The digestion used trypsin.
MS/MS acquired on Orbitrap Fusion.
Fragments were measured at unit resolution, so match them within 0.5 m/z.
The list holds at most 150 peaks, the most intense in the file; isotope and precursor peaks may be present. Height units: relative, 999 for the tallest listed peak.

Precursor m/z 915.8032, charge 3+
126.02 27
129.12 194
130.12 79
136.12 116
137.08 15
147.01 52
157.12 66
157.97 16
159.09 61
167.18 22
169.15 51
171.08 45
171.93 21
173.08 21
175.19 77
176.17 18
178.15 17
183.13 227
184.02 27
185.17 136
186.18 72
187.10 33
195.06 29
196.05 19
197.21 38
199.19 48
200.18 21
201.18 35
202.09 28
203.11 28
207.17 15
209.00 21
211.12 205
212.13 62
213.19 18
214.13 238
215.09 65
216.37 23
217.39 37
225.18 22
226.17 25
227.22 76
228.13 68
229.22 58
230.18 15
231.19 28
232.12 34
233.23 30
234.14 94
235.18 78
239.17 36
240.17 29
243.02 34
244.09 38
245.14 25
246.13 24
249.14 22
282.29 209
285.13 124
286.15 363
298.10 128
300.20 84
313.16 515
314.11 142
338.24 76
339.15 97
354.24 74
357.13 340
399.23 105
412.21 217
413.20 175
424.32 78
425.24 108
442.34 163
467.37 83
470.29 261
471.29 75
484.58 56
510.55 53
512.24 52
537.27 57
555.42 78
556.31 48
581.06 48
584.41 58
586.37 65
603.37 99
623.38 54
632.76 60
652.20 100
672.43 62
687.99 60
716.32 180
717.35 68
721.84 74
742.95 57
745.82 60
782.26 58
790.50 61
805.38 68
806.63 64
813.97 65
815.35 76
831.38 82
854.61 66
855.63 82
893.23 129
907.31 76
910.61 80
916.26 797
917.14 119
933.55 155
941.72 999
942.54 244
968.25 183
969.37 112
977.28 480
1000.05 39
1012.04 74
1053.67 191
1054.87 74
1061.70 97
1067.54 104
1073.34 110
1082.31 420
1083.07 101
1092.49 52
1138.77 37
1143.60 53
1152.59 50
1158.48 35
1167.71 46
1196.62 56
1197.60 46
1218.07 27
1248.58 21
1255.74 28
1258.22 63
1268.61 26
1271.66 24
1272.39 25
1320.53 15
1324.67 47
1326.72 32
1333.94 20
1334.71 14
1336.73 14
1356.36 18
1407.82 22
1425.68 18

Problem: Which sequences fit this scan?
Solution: LGDLALPIAPGTGSGTGAEVHDLQHYR
Confidence: 0.99

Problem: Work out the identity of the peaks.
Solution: 136.12 [imm(Y)] | 171.08 [b2] | 175.19 [y1] | 286.15 [b3] | 338.24 [y2] | 399.23 [b4] | 470.29 [b5] | 471.29 [b5+i] | 603.37 [y4] | 716.32 [y5] | 717.35 [y5+i] | 831.38 [y6] | 855.63 [y16-18^2] | 893.23 [y17^2] | 941.72 [y18^2] | 968.25 [y7 or y19-18^2] | 977.28 [y19^2] | 1067.54 [y8] | 1082.31 [y21^2] | 1196.62 [y9] | 1197.60 [y9+i] | 1324.67 [y11] | 1425.68 [y12]

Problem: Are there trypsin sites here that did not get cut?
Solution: There are none.

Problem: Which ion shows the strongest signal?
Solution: Peak at m/z 941.72, assigned y18^2: the last 18 residues (PGTGSGTGAEVHDLQHYR), charge 2+.